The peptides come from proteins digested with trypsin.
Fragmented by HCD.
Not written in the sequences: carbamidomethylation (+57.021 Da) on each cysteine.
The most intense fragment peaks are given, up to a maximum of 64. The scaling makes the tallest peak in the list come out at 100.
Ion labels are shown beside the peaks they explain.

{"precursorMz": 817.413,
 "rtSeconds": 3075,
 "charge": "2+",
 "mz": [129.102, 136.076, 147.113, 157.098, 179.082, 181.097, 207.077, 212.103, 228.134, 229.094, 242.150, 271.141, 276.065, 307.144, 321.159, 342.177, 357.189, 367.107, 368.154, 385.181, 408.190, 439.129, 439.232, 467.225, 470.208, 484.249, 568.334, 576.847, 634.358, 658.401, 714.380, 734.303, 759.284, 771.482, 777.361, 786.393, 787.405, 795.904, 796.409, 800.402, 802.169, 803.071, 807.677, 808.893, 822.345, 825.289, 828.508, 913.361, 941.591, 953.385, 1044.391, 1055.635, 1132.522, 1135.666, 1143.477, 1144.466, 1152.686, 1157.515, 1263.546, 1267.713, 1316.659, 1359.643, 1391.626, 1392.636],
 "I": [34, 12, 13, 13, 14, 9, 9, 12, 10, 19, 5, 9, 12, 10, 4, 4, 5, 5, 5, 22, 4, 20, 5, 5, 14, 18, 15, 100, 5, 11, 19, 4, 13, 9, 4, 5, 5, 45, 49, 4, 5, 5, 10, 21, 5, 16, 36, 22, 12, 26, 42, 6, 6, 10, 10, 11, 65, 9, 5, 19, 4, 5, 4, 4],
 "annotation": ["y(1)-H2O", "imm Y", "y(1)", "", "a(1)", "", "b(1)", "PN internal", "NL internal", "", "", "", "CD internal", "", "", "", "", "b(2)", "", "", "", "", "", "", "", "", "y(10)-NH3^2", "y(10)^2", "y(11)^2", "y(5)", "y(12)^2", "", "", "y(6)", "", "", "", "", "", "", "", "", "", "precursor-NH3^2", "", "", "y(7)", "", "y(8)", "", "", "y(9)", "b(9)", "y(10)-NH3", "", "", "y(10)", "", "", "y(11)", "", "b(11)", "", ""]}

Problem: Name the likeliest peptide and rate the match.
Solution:
#1 [+43.0058]-YCDPNLGLRVQQK: very high